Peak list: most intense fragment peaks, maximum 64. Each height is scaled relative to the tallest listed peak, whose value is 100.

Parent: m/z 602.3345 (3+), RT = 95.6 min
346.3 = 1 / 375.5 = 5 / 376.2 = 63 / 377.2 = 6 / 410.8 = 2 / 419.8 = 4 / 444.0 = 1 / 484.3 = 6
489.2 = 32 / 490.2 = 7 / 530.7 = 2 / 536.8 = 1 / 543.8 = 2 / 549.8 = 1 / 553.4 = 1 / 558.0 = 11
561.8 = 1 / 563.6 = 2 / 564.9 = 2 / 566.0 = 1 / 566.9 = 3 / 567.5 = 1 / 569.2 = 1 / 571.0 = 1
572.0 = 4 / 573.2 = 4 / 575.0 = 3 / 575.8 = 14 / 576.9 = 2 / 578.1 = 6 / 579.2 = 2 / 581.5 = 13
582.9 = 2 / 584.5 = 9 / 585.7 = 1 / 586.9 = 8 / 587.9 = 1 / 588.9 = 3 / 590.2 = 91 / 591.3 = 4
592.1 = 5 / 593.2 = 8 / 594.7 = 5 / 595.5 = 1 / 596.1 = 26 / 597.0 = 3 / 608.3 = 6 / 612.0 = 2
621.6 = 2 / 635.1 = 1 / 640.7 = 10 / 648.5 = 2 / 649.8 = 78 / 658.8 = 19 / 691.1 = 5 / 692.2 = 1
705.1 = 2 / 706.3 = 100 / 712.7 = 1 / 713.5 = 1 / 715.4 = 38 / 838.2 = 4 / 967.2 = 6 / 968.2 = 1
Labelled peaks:
- 376.2: y1 +K[TMT6plex]
- 489.2: y2 +L
- 590.2: y3 +T
- 578.1: b3 +[TMT6plex]-GYQ
- 558.0: b7++
- 608.3: b8++ +T
- 658.8: b9++ +T
- 715.4: b10++ +L
- 649.8: b9-H2O++
- 706.3: b10-H2O++
- 596.1: precursor-H2O+++
- 377.2: y1 iso1
- 490.2: y2 iso1
- 579.2: b3 iso1
- 591.3: y3 iso1
Best candidate: [TMT6plex]-GYQPYEFTTLK[TMT6plex]
How sure: 0.99
Chemical formula: C80[13C]8H131N15[15N]2O23; Monoisotopic mass: 1803.9813 Da; Mass error: +0.2 ppm; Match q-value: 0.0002; From protein: Islet cell autoantigen 1 (Ica1, P97411); Taxon: Mus musculus; Neutral mass: 1803.982 Da; Stretches of unproven order: G1-Q3, P4-F7

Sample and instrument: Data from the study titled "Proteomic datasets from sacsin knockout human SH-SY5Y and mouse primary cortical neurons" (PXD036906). organism=Mus musculus. The study asks how loss of sacsin, the protein mutated in the inherited cerebellar ataxia ARSACS, causes cellular deficits. Sacsin knockout and wild type human SH-SY5Y cells and mouse primary cortical neurons were profiled by proteome, phosphoproteome, kinome and surfaceome analyses. The single run here is a TMT-multiplexed primary neuron proteome search result that combines both genotypes. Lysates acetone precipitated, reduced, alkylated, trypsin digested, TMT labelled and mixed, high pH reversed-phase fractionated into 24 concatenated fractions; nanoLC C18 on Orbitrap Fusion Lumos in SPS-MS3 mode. Proteins were proteolysed with trypsin. For these spectra the fragmentation method was CID. Fragments were measured at unit resolution, so match them within 0.5 m/z.